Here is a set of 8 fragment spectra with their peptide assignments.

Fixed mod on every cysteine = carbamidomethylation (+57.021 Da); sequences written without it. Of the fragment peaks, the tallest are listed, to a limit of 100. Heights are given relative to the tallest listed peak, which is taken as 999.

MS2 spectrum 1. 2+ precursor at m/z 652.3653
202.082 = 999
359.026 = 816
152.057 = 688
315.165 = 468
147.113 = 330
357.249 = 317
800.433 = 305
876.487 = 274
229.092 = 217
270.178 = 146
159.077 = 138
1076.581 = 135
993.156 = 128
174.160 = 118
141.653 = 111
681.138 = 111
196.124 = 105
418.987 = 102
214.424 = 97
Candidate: SNLIEYNLPLK (prob. 99%)
Mods: none
Formula: C60H98N14O18
Calculated mass: 1302.7184 Da
Protein match: NFX1-type zinc finger-containing protein 1 homolog (znfx-1, E9P860)
Location: 1724-1734
Ions assigned: 202.08 -> b2+ | 315.17 -> b3+ | 147.11 -> y1+ | 357.25 -> y3+ | 876.49 -> y7+

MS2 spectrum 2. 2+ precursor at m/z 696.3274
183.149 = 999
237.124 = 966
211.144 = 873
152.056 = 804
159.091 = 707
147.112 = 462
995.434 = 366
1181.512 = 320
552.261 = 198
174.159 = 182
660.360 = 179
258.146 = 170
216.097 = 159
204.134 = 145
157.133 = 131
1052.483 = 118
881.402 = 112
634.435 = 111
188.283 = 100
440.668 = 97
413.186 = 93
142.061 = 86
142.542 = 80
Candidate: IPECLNCGGLMK (prob. 90%)
Mods: only the fixed ones
Formula: C57H98N16O18S3
Calculated mass: 1390.6407 Da
Protein match: NAD-dependent protein deacylase sir-2.3 (sir-2.3, Q20481)
Location: 193-204
Ions assigned: 183.15 -> a2+ | 211.14 -> b2+ | 147.11 -> y1+ | 1181.51 -> y10+ | 1052.48 -> y9+

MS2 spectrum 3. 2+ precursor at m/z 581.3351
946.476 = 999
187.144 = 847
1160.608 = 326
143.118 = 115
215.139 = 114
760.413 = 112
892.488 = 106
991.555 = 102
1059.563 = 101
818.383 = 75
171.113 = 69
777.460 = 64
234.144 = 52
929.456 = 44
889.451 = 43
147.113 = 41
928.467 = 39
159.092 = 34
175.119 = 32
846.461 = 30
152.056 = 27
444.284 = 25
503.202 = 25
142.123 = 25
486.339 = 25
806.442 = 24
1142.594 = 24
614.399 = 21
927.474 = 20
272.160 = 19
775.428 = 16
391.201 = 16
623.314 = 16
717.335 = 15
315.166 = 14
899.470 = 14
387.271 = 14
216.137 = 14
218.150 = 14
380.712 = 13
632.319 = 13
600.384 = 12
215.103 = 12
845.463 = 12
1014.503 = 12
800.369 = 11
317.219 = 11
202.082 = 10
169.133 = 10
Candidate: AVVDYQVLVR (prob. 90%)
Mods: none
Formula: C53H88N14O15
Calculated mass: 1160.6554 Da
Ions assigned: 143.12 -> a2+ | 892.49 -> y7+ | 991.56 -> y8+ | 171.11 -> b2+ | 777.46 -> y6+ | 175.12 -> y1+ | 486.34 -> y4+ | 614.40 -> y5+ | 387.27 -> y3+

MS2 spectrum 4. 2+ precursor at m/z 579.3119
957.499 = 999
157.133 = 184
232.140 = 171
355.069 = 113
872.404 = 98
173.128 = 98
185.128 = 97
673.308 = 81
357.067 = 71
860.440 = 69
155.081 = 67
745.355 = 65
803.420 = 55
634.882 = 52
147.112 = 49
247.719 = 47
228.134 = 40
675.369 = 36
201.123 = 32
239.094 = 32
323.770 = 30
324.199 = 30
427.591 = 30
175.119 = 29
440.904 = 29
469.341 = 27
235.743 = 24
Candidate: VTPGQGALATDK (prob. 90%)
Mods: none
Formula: C49H84N14O18
Calculated mass: 1156.6088 Da
Protein match: SEC7 domain-containing protein (agef-1, G5EFH7)
Location: 711-722
Ions assigned: 957.50 -> y10+ | 157.13 -> int. AL-CO | 173.13 -> a2+ | 185.13 -> int. AL | 860.44 -> y9+ | 155.08 -> int. PG | 803.42 -> y8+ | 147.11 -> y1+ | 675.37 -> y7+ | 201.12 -> b2+

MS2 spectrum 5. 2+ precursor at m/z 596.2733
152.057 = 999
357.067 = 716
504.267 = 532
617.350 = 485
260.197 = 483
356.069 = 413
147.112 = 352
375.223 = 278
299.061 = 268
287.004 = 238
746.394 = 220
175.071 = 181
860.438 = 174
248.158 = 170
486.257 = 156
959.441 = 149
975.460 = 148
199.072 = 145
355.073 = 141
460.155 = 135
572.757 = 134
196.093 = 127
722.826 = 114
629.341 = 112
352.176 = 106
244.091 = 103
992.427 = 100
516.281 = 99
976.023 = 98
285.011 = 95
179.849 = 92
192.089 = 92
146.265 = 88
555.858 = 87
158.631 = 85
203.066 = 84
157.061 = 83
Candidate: (ac)-SSDNEIEDLK (prob. 99%)
Mods: acetylation on the N-terminus
Formula: C48H78N12O23
Calculated mass: 1190.5303 Da
Protein match: Translation initiation factor eIF2B subunit beta (eif-2bbeta, Q9XWD5)
Location: 2-11
Ions assigned: 504.27 -> y4+ | 617.35 -> y5+ | 260.20 -> y2+ | 147.11 -> y1+ | 375.22 -> y3+ | 746.39 -> y6+ | 860.44 -> y7+ | 486.26 -> y4-H2O+ | 975.46 -> y8+ | 199.07 -> b2-H2O+

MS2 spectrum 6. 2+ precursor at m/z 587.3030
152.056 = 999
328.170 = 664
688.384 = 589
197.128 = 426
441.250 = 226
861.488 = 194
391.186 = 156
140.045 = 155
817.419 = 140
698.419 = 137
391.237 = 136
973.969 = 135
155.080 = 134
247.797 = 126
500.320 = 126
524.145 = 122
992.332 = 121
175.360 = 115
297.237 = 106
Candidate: ENLEALIDEK (prob. 90%)
Mods: none
Formula: C50H84N12O20
Calculated mass: 1172.5925 Da
Protein match: DRIM domain-containing protein (utp-20, Q19545)
Location: 960-969
Ions assigned: 688.38 -> y6+ | 391.19 -> y3+ | 817.42 -> y7+

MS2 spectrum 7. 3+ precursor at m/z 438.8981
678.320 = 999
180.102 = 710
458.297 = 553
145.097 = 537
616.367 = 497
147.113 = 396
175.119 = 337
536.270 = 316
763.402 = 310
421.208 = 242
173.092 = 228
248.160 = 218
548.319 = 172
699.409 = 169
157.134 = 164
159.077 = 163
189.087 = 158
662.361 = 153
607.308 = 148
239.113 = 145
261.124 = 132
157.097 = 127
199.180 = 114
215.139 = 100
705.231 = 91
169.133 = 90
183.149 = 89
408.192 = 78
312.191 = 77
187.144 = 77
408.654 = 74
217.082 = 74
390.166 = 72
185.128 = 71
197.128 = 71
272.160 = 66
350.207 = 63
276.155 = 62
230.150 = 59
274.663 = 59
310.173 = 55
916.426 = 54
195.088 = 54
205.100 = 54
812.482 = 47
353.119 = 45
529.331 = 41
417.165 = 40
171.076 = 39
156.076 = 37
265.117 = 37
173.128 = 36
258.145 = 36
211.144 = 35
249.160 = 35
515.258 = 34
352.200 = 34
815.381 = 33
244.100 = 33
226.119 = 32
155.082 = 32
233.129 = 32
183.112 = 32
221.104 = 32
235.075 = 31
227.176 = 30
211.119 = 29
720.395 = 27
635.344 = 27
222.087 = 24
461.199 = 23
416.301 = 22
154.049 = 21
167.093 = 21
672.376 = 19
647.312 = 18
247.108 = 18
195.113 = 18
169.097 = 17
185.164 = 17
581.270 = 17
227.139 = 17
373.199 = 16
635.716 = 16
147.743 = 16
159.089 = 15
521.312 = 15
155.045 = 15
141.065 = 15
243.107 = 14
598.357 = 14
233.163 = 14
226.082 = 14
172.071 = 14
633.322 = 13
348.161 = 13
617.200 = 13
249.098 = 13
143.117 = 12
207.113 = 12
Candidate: TALITHPQYDR (prob. 99%)
Mods: none
Formula: C58H91N17O18
Calculated mass: 1313.6728 Da
Protein match: CCR4-NOT transcription complex subunit 11 (ntl-11, Q9NA34)
Location: 402-412
Ions assigned: 678.32 -> y5+ | 145.10 -> a2+ | 175.12 -> y1+ | 173.09 -> b2+ | 408.19 -> y6++ | 916.43 -> y7+ | 515.26 -> y8++ | 352.20 -> int. ITH | 815.38 -> y6+ | 155.08 -> b2-H2O+ | 581.27 -> y4+

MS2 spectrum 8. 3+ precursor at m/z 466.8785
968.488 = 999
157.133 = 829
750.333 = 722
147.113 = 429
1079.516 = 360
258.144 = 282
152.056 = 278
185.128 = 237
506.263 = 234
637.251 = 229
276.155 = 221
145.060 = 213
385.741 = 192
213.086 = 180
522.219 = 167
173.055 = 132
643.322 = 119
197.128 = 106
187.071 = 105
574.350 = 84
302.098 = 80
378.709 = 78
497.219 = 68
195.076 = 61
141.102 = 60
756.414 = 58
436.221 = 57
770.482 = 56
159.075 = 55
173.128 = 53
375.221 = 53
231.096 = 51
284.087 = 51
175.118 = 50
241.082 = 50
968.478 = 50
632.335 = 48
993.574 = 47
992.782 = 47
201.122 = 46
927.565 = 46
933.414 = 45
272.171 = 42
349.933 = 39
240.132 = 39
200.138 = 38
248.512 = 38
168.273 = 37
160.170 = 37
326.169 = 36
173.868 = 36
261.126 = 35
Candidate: DGEEPDLHMVEK (prob. 99%)
Mods: none
Formula: C58H91N15O23S
Calculated mass: 1397.6133 Da
Protein match: T-complex protein 1 subunit zeta (cct-6, P46550)
Location: 182-193
Ions assigned: 968.49 -> y8+ | 147.11 -> y1+ | 1079.52 -> y9-H2O+ | 258.14 -> y2-H2O+ | 506.26 -> y4+ | 276.16 -> y2+ | 145.06 -> a2+ | 213.09 -> int. PD | 173.06 -> b2+ | 643.32 -> y5+ | 187.07 -> int. GE | 302.10 -> b3+ | 378.71 -> y6++ | 497.22 -> int. DLHM | 756.41 -> y6+ | 436.22 -> y7++ | 159.08 -> int. GE-CO | 375.22 -> y3+ | 284.09 -> b3-H2O+ | 326.17 -> int. PDL

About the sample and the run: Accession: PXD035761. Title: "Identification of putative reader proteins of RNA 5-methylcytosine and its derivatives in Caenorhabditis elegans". Sample origin: Caenorhabditis elegans. Digestion of the proteins employed trypsin. MS instrument: Q Exactive. Fragment m/z values are singly charged equivalents where a charge could be assigned, and as recorded otherwise.